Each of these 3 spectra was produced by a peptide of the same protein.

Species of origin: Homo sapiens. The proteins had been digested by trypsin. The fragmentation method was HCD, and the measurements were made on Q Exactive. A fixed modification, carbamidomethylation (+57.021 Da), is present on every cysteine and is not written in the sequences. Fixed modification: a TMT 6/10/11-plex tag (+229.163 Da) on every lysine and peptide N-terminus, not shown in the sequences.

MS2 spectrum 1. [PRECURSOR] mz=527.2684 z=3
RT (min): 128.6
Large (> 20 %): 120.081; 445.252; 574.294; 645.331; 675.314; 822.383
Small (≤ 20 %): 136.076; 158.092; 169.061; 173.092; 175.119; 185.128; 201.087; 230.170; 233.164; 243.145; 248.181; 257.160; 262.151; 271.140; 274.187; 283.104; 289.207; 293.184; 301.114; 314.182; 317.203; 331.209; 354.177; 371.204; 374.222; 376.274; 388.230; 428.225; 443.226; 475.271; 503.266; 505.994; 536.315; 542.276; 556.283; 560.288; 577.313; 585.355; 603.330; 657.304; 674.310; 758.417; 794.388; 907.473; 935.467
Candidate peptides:
#1 SGEGDFLAEGGGVR (99%)
Assignments:
675.314: b5
822.383: b6
645.331: y7
445.252: y5
120.081: imm F
574.294: y6
175.119: y1
230.170: intact tag
794.388: a6
503.266: b3
560.288: b4
758.417: y8
388.230: y4
173.092: int. AE-CO
556.283: y6-H2O
935.467: b7
428.225: y5-NH3
158.092: y1-NH3
201.087: int. AE
257.160: y2-NH3
271.140: int. GGGV
374.222: b2
657.304: b5-H2O
314.182: y3-NH3
371.204: y4-NH3
317.203: b1
289.207: a1
331.209: y3
542.276: b4-H2O
475.271: a3
301.114: int. EGGG
274.187: y2
907.473: a7
185.128: int. LA

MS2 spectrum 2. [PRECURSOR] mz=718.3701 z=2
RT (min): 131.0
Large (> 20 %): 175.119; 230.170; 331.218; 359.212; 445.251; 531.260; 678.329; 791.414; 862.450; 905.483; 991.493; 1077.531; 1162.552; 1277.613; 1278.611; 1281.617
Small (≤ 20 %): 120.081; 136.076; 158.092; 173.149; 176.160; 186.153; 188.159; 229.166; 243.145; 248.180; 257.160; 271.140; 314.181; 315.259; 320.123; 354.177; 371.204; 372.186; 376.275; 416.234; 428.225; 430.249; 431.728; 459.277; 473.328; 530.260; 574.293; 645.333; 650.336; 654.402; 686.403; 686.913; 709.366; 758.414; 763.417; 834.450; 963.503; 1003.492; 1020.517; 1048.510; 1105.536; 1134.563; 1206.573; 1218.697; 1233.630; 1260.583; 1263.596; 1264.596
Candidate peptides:
#1 EGDFLAEGGGVR (99%)
Assignments:
531.260: b3
230.170: intact tag
905.483: y9
445.251: y5
1077.531: y11
175.119: y1
791.414: b5
678.329: b4
862.450: b6
1162.552: b10
331.218: a1
359.212: b1
991.493: b7
158.092: y1-NH3
758.414: y8
428.225: y5-NH3
763.417: a5
645.333: y7
1105.536: b9
314.181: y3-NH3
709.366: precursor-H2O(2+)
574.293: y6
1048.510: b8
257.160: y2-NH3
120.081: imm F
834.450: a6
271.140: int. GGGV
963.503: a7
1020.517: y10
416.234: b2
1003.492: y10-NH3
320.123: int. GDF
371.204: y4-NH3
530.260: y11-H2O(2+)
650.336: a4
1134.563: a10

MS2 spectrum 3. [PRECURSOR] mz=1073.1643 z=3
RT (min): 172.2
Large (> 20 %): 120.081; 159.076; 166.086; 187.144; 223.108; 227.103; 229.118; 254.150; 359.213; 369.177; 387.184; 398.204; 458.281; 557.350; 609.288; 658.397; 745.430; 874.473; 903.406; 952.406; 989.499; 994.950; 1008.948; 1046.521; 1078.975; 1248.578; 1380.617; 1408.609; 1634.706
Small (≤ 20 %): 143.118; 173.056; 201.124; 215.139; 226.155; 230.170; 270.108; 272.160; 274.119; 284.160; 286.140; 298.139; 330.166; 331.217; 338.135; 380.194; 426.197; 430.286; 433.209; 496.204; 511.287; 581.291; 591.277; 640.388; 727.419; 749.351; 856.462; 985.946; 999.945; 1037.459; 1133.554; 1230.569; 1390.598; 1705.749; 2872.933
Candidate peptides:
#1 EVVTSEDGSDCPEAM[Oxidation]DLGTLSGIGTLDGF (90%)
Assignments:
557.350: b3
1248.578: b10
458.281: b2
989.499: b7
1408.609: b11
658.397: b4
359.213: b1
254.150: int. LGT-H2O
874.473: b6
166.086: y1
745.430: b5
223.108: y2
1634.706: b13
159.076: int. GT
609.288: y6
1046.521: b8
1380.617: a11
229.118: int. DL
227.103: int. PE
187.144: int. TL-CO
120.081: imm F
591.277: y6-H2O
230.170: intact tag
430.286: a2
338.135: y3
1133.554: b9
433.209: y4-H2O
298.139: int. PEA
272.160: int. LGT
1390.598: b11-H2O
1230.569: b10-H2O
1705.749: b14
286.140: int. DLG
727.419: b5-H2O
856.462: b6-H2O
201.124: int. VT
640.388: b4-H2O
331.217: a1
330.166: int. TLD
215.139: int. TL
173.056: int. DG

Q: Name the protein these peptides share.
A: Fibrinogen alpha chain (FGA, P02671).

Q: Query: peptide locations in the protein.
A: SGEGDFLAEGGGVR (22-35), EGDFLAEGGGVR (24-35), EVVTSEDGSDCPEAMDLGTLSGIGTLDGF (481-509).

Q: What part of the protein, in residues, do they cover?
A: 5%, that is 43 of 866 residues.